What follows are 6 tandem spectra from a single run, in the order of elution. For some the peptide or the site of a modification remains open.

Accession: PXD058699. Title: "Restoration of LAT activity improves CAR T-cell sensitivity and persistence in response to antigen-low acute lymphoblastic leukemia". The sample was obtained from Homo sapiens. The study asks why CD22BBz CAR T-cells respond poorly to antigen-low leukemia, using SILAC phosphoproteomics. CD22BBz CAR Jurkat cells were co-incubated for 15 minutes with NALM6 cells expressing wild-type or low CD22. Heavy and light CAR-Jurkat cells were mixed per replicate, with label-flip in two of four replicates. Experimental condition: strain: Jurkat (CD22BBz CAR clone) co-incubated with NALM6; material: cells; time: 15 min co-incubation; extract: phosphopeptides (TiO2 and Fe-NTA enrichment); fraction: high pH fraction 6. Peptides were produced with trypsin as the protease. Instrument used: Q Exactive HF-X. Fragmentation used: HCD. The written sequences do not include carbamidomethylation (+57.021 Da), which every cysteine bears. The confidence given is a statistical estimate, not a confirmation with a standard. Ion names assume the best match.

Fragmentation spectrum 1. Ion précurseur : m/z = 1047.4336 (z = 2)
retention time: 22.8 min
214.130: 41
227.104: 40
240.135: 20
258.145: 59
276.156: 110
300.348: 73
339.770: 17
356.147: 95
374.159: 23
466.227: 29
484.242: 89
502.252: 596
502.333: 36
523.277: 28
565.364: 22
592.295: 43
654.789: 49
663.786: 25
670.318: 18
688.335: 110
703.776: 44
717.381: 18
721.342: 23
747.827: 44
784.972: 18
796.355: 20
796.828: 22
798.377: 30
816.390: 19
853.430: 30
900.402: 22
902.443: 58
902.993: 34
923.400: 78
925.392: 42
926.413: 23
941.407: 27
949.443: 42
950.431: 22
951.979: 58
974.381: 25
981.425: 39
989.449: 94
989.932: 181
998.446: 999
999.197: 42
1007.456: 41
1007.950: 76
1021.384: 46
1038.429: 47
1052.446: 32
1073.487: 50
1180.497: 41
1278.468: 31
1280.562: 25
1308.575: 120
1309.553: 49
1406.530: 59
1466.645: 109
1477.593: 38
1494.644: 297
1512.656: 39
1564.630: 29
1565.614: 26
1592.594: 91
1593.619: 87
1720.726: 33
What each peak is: b(2) (214.13) | PE internal (227.10) | y(2)-H2O (258.15) | y(2) (276.16) | PEE internal (356.15) | y(4)-H2O (484.24) | y(4) (502.25) | b(5) (523.28) | b(6)-H3PO4 (592.30) | b(12)-H3PO4^2 (654.79) | y(5)-H2O (670.32) | y(5) (688.34) | b(12)^2 (703.78) | b(7)-H3PO4 (721.34) | b(13)-H3PO4^2 (747.83) | b(14)-H3PO4^2 (796.36) | y(6)-H2O (798.38) | y(6) (816.39) | b(9)-H3PO4 (923.40) | b(16)-H3PO4^2 (925.39) | b(16)^2 (974.38) | p-H3PO4^2 (998.45) | b(9) (1021.38) | p-H2O^2 (1038.43) | b(10)-H3PO4 (1052.45) | y(8) (1073.49) | b(11)-H3PO4 (1180.50) | b(11) (1278.47) | b(12)-H3PO4 (1308.58) | b(12) (1406.53) | b(13)-H3PO4 (1494.64) | a(13) (1564.63) | b(13) (1592.59) | b(15)-H3PO4 (1720.73)
Ranked matches:
1. RGHTAS(ph)ESDEQQWPEEK (prob. 0.85)
2. RGHTASES(ph)DEQQWPEEK (prob. 0.10)
Formula: C83H125N26O36P
Share of listed intensity explained: 70%
Measured neutral mass: 2092.853 Da

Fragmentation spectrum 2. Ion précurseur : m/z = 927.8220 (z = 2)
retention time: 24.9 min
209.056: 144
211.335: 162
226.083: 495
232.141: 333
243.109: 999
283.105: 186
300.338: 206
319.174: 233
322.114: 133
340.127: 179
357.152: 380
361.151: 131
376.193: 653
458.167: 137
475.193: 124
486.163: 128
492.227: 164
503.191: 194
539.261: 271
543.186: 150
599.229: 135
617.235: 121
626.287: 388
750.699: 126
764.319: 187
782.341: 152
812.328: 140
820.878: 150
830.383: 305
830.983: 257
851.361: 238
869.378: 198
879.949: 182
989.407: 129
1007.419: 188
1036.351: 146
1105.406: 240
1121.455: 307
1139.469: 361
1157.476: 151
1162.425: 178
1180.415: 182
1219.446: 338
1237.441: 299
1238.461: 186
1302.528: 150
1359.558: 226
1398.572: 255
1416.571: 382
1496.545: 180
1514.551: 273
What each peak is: b(2)-NH3 (226.08) | y(2) (232.14) | b(2) (243.11) | b(3)-NH3 (283.11) | y(3) (319.17) | b(4)-NH3 (340.13) | b(4) (357.15) | y(4) (376.19) | b(5)-NH3 (503.19) | y(5) (539.26) | b(7)-NH3 (617.24) | y(6) (626.29) | y(8)-H3PO4 (782.34) | y(9)-H3PO4 (869.38) | y(12)-H3PO4 (1180.42) | y(13)-H3PO4 (1237.44) | y(16)-H3PO4 (1514.55)
Ranked matches:
1. NQGGYGGS(ph)SSSS(ph)SYGSGR (prob. 0.30)
2. NQGGYGGSS(ph)SSS(ph)SYGSGR (prob. 0.25)
3. NQGGYGGS(ph)SSS(ph)SSYGSGR (prob. 0.15)
4. NQGGYGGSS(ph)SS(ph)SSYGSGR (prob. 0.10)
5. none of these (prob. 0.20)
Measured neutral mass: 1853.629 Da

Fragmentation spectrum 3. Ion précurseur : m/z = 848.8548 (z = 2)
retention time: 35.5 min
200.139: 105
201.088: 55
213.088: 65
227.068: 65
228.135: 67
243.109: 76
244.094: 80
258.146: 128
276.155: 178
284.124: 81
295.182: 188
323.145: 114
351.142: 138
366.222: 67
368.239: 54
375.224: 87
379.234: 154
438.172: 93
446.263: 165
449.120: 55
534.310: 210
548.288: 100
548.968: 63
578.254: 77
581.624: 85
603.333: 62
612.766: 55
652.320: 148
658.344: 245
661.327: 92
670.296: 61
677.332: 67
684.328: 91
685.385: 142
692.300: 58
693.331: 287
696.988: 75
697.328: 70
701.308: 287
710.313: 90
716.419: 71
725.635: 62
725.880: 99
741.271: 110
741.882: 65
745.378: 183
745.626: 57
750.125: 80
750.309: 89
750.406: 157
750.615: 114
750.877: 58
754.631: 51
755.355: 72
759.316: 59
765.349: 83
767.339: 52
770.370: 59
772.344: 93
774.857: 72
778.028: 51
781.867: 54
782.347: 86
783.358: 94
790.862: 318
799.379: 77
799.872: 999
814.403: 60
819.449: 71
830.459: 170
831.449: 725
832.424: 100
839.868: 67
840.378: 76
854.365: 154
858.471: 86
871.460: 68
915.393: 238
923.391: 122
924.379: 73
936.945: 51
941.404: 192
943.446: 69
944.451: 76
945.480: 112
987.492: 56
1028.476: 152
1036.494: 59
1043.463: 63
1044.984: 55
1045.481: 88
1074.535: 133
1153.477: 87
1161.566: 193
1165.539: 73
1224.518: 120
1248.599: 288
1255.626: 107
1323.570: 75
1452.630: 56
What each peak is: y(2)-H2O (258.15) | y(2) (276.16) | PDA internal (284.12) | b(4)-H3PO4 (351.14) | y(3) (375.22) | b(5)-H3PO4 (438.17) | y(4) (446.26) | b(4) (449.12) | b(13)-H3PO4^2 (612.77) | y(6) (658.34) | y(13)-H2O^2 (684.33) | y(13)^2 (693.33) | b(8)-H3PO4 (741.27) | y(7) (745.38) | y(15)^2 (765.35) | p-H3PO4^2 (799.87) | p-H2O^2 (839.87) | p-H2O^2 iso1 (840.38) | b(9)-H3PO4 (854.37) | y(8) (858.47) | b(10)-H3PO4 (941.40) | y(9) (987.49) | y(10) (1074.54) | b(12)-H3PO4 (1153.48) | y(11) (1161.57) | b(13)-H3PO4 (1224.52) | y(12) (1248.60) | b(14)-H3PO4 (1323.57) | b(15)-H3PO4 (1452.63)
Ranked matches:
1. S(ph)SGHSSSELSPDAVEK (prob. 0.80)
2. SS(ph)GHSSSELSPDAVEK (prob. 0.15)
Measured neutral mass: 1695.695 Da

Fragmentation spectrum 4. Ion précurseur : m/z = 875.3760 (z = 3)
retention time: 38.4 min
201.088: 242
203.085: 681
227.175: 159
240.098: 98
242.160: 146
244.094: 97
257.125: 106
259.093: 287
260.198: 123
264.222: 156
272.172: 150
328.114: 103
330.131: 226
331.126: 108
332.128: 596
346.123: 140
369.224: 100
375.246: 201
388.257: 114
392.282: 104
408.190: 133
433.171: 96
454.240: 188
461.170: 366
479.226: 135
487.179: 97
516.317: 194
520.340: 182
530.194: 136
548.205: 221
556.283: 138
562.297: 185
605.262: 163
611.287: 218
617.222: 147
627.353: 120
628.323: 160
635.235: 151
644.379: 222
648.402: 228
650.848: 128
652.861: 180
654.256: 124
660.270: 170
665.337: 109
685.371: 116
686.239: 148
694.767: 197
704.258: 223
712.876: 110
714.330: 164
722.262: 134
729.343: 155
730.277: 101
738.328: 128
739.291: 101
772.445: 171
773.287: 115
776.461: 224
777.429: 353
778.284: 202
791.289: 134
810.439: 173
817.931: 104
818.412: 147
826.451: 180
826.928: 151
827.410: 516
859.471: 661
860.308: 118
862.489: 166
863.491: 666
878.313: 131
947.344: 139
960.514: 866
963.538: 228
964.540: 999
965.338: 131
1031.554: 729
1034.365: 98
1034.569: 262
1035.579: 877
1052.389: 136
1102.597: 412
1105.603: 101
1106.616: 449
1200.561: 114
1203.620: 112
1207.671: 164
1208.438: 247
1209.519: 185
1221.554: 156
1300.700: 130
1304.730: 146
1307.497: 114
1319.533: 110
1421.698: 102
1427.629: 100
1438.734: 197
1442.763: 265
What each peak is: b(2) (203.09) | y(2) (260.20) | EES-H2O internal (328.11) | AEE internal (330.13) | b(3) (332.13) | EES internal (346.12) | y(3) (388.26) | b(4) (461.17) | y(4) (516.32) | b(5)-H2O (530.19) | b(5) (548.21) | b(6)-H2O (617.22) | y(5)-NH3 (627.35) | b(6) (635.24) | y(5) (644.38) | y(12)^2 (650.85) | b(7)-H2O (704.26) | b(7) (722.26) | y(6) (772.45) | b(8)-H2O (791.29) | y(7) (859.47) | b(9)-H2O (878.31) | y(8) (960.51) | y(9) (1031.55) | b(11)-H2O (1052.39) | y(10) (1102.60) | y(11) (1203.62) | y(12) (1300.70)
Ranked matches:
1. MAEESSSSSSSSS(ph)PTAATSQQQQLK (prob. 0.60)
2. MAEESSSSSSSS(ph)SPTAATSQQQQLK (prob. 0.10)
3. MAEESSSSSS(ph)SSSPTAATSQQQQLK (prob. 0.05)
4. MAEESSSSSSS(ph)SSPTAATSQQQQLK (prob. 0.05)
5. none of these (prob. 0.20)
Measured neutral mass: 2623.106 Da

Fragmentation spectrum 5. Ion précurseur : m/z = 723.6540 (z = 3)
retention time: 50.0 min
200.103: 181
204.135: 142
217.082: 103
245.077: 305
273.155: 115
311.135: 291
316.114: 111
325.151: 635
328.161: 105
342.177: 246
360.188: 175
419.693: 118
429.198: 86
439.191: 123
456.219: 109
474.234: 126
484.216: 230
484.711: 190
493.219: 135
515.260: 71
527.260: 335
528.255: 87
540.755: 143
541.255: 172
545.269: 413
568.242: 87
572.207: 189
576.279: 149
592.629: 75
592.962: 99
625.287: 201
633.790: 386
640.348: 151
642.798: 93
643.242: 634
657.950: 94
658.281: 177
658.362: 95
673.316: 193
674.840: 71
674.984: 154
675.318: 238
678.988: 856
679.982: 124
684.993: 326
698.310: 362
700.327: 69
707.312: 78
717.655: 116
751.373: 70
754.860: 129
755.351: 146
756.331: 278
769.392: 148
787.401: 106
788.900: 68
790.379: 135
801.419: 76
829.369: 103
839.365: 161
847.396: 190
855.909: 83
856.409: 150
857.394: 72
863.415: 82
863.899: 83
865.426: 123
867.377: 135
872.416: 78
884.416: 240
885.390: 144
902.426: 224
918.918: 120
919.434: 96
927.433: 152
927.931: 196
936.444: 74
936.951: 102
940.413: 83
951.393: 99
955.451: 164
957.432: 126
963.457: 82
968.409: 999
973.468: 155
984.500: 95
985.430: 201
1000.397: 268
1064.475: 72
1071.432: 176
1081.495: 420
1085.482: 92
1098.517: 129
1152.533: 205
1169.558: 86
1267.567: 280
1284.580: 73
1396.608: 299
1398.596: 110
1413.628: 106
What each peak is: b(2) (200.10) | y(2) (204.14) | DE-CO internal (217.08) | DE internal (245.08) | y(3)-H3PO4 (273.16) | b(3)-NH3 (311.14) | ADE internal (316.11) | b(3) (328.16) | y(4)-H3PO4 (360.19) | b(7)-H2O^2 (419.69) | DELA internal (429.20) | b(4)-NH3 (439.19) | b(4) (456.22) | y(5)-H3PO4 (474.23) | b(8)-H2O^2 (484.22) | b(8)-NH3^2 (484.71) | b(8)^2 (493.22) | b(9)-H2O^2 (540.76) | b(9)-NH3^2 (541.26) | y(6)-H3PO4 (545.27) | b(5)-NH3 (568.24) | y(5) (572.21) | b(10)-H2O^2 (576.28) | b(11)-H2O^2 (633.79) | b(11)^2 (642.80) | y(6) (643.24) | y(7)-H3PO4 (658.36) | b(12)-H2O^2 (698.31) | b(12)^2 (707.31) | p-H2O^3 (717.66) | b(13)-H2O^2 (754.86) | b(13)-NH3^2 (755.35) | y(7) (756.33) | y(8)-H3PO4 (787.40) | b(14)-H2O^2 (790.38) | b(7)-NH3 (839.37) | b(15)-H2O^2 (847.40) | b(15)^2 (856.41) | y(16)-H3PO4^2 (872.42) | y(9)-H3PO4 (902.43) | y(17)-H3PO4^2 (936.44) | y(17)-H3PO4^2 iso1 (936.95) | a(8) (957.43) | b(8)-NH3 (968.41) | y(10)-H3PO4 (973.47) | b(8) (985.43) | y(9) (1000.40) | y(10) (1071.43) | b(9)-NH3 (1081.50) | b(9) (1098.52) | b(10)-NH3 (1152.53) | b(10) (1169.56) | b(11)-NH3 (1267.57) | b(11) (1284.58) | b(12)-NH3 (1396.61) | b(12) (1413.63)
Ranked matches:
1. QAQQERDELADEIANSS(ph)GK (prob. 0.85)
2. QAQQERDELADEIANS(ph)SGK (prob. 0.10)
Formula: C83H138N27O39P
Share of listed intensity explained: 61%
Measured neutral mass: 2167.940 Da

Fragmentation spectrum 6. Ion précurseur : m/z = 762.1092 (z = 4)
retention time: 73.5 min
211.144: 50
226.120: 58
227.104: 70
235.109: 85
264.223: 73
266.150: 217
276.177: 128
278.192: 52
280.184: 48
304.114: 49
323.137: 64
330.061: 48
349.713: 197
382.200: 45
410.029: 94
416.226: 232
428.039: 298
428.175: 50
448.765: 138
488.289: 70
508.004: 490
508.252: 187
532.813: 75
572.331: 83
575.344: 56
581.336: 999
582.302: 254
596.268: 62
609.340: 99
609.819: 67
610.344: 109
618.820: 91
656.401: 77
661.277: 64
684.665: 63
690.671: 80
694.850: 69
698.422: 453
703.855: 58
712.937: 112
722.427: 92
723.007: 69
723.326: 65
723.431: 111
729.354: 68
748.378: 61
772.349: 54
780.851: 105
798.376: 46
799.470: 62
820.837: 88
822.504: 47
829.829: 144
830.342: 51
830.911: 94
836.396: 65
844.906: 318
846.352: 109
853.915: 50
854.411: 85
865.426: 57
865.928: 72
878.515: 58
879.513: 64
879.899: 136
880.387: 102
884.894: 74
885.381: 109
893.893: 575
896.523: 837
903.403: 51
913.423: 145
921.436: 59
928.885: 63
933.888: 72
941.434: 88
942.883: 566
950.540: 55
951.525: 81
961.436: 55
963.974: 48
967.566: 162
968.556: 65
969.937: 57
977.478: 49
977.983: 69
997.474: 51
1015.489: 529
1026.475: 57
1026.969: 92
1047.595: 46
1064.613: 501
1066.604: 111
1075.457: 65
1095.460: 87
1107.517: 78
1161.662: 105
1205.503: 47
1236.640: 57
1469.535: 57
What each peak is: PL internal (211.14) | PE internal (227.10) | PPA internal (266.15) | y(6)^2 (349.71) | b(4) (416.23) | y(8)^2 (448.77) | y(4) (488.29) | y(10)^2 (532.81) | y(11)-H2O^2 (572.33) | y(11)^2 (581.34) | b(6)-H3PO4 (582.30) | b(18)^3 (661.28) | y(6) (698.42) | b(15)-H3PO4^2 (780.85) | y(7) (799.47) | b(15)-H2O^2 (820.84) | b(15)^2 (829.83) | b(8)-H3PO4 (846.35) | y(8)-H2O (878.52) | y(8)-H2O iso1 (879.51) | b(17)-H3PO4^2 (893.89) | y(8) (896.52) | b(17)-H2O^2 (933.89) | b(17)^2 (942.88) | y(9)-NH3 (950.54) | y(9) (967.57) | b(20)-H3PO4^2 (1026.48) | b(20)-H3PO4^2 iso1 (1026.97) | y(10)-NH3 (1047.60) | y(10) (1064.61) | b(20)^2 (1075.46) | y(11) (1161.66)
Ranked matches:
1. SATRPS(ph)PS(ph)PERSSTGPEPPAPTPLLAER (prob. 0.70)
2. SATRPS(ph)PSPERSS(ph)TGPEPPAPTPLLAER (prob. 0.05)
3. SATRPS(ph)PSPERS(ph)STGPEPPAPTPLLAER (prob. 0.05)
4. none of these (prob. 0.20)
Measured neutral mass: 3044.408 Da